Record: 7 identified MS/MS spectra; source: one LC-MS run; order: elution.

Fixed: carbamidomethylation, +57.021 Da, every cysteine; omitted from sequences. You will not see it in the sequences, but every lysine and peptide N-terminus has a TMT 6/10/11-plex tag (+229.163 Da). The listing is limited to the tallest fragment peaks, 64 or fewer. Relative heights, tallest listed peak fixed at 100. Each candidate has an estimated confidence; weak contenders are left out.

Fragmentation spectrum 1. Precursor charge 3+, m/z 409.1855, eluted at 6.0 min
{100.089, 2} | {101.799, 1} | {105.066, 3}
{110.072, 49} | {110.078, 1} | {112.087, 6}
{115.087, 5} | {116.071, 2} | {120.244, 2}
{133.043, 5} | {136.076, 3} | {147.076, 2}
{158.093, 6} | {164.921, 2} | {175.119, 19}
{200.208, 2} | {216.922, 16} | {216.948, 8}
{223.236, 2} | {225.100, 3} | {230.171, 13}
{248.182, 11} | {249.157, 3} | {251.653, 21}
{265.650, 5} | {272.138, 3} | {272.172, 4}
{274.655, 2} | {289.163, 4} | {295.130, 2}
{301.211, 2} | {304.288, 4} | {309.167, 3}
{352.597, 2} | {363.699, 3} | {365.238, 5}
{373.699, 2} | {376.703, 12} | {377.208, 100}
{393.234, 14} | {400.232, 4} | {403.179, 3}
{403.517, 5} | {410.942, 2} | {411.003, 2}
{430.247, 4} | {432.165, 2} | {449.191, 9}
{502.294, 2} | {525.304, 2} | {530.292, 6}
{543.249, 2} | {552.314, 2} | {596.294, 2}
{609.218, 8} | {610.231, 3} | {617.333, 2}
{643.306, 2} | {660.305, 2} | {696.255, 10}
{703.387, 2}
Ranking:
  YHSCCNR: 99%
Mods: only the fixed ones | Formula: C46[13C]4H77N16[15N]O15S2 | Precursor error: +1.3 ppm | Cleavages seen: 6 of 6 | Source protein: Nucleolar complex protein 4 homolog (Noc4l, Q5I0I8) | Residues whose order the peaks leave open: none
Fragment matches: immonium H 110.072, immonium R-NH3 112.087, immonium C(cam) 133.043, immonium Y 136.076, y1-NH3 158.093, y1 175.119, y3++ 225.100, whole tag 230.171, b2++ 265.650, y2-NH3 272.138, y2 289.163, b3++ 309.167, a1 365.238, b1 393.234, precursor-H2O+++ 403.179, y3-NH3 432.165, y3 449.191, a2 502.294, b2 530.292, y4 609.218, b3 617.333, y5 696.255

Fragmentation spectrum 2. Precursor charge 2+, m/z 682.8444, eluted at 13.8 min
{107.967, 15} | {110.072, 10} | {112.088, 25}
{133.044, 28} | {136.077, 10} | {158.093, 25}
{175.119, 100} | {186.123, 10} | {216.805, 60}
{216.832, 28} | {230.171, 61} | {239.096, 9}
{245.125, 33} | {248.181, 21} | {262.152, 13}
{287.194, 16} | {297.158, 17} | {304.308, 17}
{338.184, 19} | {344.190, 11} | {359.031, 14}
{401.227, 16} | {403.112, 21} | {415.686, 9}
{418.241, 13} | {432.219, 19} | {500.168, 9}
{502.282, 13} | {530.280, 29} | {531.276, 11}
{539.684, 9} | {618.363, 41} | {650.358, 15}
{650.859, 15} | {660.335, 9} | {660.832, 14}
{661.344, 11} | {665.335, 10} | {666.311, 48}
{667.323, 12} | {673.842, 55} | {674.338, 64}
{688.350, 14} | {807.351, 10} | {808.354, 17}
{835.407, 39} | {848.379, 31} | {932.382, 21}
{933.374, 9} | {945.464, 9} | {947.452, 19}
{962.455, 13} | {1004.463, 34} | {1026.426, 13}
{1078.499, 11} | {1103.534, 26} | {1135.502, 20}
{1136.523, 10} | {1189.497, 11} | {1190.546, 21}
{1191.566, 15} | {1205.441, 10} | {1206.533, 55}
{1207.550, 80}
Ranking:
  GNEGTCVGVSR: 99%
Mods: only the fixed ones | Formula: C51[13C]4H94N17[15N]O20S | Precursor error: +1.9 ppm | Cleavages seen: 8 of 10 | Source protein: HECT and RLD domain containing E3 ubiquitin protein ligase family member 1 (Herc1, A0A0G2JTT6) | Residues whose order the peaks leave open: N2-E3, G4-T5
Fragment matches: immonium R-NH3 112.088, immonium C(cam) 133.044, y1-NH3 158.093, y1 175.119, whole tag 230.171, y2-NH3 245.125, y2 262.152, b1 287.194, y3-NH3 344.190, y4 418.241, a3 502.282, b3 530.280, precursor-H2O++ 673.842, precursor-NH3++ 674.338, b5 688.350, y8 835.407, b6 848.379, b7 947.452, b8 1004.463, y10 1078.499, b9 1103.534

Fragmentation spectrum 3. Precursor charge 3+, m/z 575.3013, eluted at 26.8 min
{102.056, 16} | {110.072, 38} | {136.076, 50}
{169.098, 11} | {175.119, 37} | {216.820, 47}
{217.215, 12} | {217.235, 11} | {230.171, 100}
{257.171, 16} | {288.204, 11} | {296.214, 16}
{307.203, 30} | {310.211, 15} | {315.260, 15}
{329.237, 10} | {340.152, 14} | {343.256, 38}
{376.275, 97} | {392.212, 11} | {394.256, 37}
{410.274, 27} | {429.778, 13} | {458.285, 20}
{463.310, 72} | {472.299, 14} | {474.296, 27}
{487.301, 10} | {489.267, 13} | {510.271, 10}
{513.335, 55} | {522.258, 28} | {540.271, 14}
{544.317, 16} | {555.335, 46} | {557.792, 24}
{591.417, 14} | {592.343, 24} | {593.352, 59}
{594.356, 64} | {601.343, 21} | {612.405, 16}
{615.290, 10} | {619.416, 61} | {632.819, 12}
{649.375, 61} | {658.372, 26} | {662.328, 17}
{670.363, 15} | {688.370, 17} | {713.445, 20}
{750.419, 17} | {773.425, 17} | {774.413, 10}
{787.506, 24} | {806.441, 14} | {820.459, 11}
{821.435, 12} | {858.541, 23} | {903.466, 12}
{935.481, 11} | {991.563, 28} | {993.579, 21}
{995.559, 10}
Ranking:
  LEESTNYNQQLR: 99%
Mods: only the fixed ones | Formula: C70[13C]4H119N20[15N]O26 | Precursor error: +4.7 ppm | Cleavages seen: 10 of 11 | Source protein: Coiled coil domain containing 88A (Ccdc88a, A0ABK0LW68) | Residues whose order the peaks leave open: none
Fragment matches: immonium E 102.056, immonium Y 136.076, y1 175.119, whole tag 230.171, y2 288.204, a1 315.260, b1 343.256, b2 472.299, y4 544.317, b3 601.343, y5 658.372, b4-H2O 670.363, b4 688.370, y6 821.435, b6 903.466, y7 935.481

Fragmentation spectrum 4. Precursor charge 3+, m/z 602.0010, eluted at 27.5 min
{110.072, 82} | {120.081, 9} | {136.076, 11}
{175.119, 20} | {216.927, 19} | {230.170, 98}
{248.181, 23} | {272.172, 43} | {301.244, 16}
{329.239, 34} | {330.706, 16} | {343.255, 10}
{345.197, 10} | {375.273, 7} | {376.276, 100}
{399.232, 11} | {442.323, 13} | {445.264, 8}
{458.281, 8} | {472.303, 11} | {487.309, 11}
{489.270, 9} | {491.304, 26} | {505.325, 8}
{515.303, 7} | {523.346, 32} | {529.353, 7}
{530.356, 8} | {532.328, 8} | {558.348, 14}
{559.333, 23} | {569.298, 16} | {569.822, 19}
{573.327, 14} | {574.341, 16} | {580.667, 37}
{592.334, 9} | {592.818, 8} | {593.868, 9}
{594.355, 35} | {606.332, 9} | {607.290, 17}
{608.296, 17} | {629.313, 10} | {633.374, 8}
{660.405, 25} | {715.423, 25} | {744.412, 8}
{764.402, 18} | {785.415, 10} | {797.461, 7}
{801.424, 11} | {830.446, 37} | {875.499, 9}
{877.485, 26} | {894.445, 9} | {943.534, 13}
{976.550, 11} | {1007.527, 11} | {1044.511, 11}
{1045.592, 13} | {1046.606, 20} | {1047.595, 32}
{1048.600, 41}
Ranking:
  TSM[Oxidation]ESLIHHFK: 98%
Mods: oxidation on M3 | Formula: C75[13C]8H132N18[15N]2O22S | Precursor error: +3.1 ppm | Cleavages seen: 5 of 10 | Source protein: NADH dehydrogenase [ubiquinone] iron-sulfur protein 2, mitochondrial (Ndufs2, Q641Y2) | Residues whose order the peaks leave open: T1-L6
Fragment matches: immonium H 110.072, immonium F 120.081, whole tag 230.170, y3++ 330.706, y1 376.276, y4++ 399.232, y2 523.346, precursor-CH4SO+++ 580.667, y3 660.405, y4 797.461, b6-CH4SO 830.446, b6 894.445, b7-CH4SO 943.534, b7 1007.527

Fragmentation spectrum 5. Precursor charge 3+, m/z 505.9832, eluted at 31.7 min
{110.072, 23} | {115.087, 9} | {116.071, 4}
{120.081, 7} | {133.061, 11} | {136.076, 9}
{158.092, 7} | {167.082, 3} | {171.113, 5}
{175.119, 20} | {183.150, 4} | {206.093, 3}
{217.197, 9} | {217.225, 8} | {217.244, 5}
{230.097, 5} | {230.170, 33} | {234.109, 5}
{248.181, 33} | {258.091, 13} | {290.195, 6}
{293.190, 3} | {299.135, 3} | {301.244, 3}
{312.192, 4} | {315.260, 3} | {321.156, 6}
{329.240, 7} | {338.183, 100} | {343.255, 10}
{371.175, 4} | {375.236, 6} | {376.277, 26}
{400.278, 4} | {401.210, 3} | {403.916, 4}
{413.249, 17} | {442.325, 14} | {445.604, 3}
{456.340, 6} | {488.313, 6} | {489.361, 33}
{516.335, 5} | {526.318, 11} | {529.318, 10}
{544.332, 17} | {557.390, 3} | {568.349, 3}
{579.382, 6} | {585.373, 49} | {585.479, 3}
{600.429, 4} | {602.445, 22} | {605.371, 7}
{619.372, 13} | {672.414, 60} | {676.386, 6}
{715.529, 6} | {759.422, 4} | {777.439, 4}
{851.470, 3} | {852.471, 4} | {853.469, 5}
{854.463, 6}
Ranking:
  LCSPNLLIK: 90%
Mods: only the fixed ones | Formula: C63[13C]8H124N14[15N]2O17S | Precursor error: +1.2 ppm | Cleavages seen: 5 of 8 | Source protein: RCG25620 (rCG_25620, A6I247) | Residues whose order the peaks leave open: C2-N5
Fragment matches: whole tag 230.170, a1 315.260, b1 343.255, y1 376.277, y2 489.361, y3 602.445, y4 715.529

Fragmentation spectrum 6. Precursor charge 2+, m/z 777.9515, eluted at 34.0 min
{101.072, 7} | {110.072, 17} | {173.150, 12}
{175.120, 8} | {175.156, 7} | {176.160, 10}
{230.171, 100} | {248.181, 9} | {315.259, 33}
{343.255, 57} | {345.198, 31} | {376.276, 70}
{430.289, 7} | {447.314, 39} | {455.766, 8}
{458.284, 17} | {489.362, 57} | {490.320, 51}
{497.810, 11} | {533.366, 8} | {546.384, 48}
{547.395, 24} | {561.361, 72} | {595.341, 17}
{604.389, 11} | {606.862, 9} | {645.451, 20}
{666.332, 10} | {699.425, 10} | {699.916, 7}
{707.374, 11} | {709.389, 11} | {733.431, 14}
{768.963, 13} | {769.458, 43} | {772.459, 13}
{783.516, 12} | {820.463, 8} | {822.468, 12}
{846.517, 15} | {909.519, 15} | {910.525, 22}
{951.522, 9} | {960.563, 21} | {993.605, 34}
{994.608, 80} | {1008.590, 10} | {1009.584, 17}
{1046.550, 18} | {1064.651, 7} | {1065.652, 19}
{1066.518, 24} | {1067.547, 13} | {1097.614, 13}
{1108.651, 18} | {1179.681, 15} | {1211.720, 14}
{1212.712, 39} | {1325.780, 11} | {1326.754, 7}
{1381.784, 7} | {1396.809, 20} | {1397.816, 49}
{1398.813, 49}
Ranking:
  DIHNLEDIK: 99%
Mods: only the fixed ones | Formula: C63[13C]8H117N15[15N]2O21 | Precursor error: +4.2 ppm | Cleavages seen: 8 of 8 | Residues whose order the peaks leave open: none
Fragment matches: immonium H 110.072, whole tag 230.171, b1 345.198, y1 376.276, a2 430.289, b2 458.284, y2 489.362, b3 595.341, y3 604.389, b4 709.389, y4 733.431, b5 822.468, y5 846.517, b6 951.522, y6 960.563, y7 1097.614
Probable second peptide in the scan: IFAPNHVVAK/2 at m/z 777.48, with y2 447.314, y3 546.384, b3 561.361, y4 645.451, b5 772.459, b6 909.519, y7 993.605, b7 1008.590, y8 1064.651, y9 1211.720

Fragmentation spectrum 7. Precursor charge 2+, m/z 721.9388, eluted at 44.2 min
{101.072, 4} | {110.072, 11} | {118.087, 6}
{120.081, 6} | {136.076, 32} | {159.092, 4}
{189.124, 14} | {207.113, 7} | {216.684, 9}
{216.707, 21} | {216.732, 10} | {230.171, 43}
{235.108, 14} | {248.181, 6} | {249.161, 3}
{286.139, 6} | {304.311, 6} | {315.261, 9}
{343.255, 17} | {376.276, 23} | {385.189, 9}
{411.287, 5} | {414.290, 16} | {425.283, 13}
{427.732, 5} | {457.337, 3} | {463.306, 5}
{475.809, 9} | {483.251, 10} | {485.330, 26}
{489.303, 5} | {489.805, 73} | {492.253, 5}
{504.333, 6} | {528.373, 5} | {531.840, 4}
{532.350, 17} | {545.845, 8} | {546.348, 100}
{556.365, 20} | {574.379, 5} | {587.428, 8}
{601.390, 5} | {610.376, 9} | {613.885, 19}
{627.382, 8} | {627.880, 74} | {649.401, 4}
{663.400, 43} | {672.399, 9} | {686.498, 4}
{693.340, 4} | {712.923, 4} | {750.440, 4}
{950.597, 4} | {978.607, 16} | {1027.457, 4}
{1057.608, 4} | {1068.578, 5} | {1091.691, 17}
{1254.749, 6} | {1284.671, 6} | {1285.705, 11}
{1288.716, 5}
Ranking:
  KVYELYAV: 95%
Mods: only the fixed ones | Formula: C64[13C]8H113N11[15N]2O17 | Precursor error: +3.0 ppm | Cleavages seen: 6 of 7 | Source protein: Transmembrane protein 11, mitochondrial (Tmem11, B0BN86) | Residues whose order the peaks leave open: Y3-E4
Fragment matches: y1 118.087, immonium Y 136.076, y2 189.124, int YA-CO 207.113, whole tag 230.171, int YA 235.108, b4++ 489.805, b5++ 546.348, b1 587.428, b6++ 627.880, b7++ 663.400, b2 686.498, b4 978.607, b5 1091.691, b6 1254.749

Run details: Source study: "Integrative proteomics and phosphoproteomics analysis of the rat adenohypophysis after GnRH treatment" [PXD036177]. Species sampled: Rattus norvegicus. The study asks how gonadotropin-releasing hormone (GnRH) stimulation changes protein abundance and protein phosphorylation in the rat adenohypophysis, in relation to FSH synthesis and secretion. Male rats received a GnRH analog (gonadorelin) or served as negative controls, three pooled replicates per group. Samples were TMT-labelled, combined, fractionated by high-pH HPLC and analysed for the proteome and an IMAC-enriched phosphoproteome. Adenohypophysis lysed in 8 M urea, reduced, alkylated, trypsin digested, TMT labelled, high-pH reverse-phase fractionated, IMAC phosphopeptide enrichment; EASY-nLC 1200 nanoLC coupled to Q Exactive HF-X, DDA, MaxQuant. Sample conditions: material: adenohypophysis; multiplexed conditions: negative control and GnRH (gonadorelin) treated. Enzymatic digestion was performed using trypsin. Ion dissociation was performed by HCD.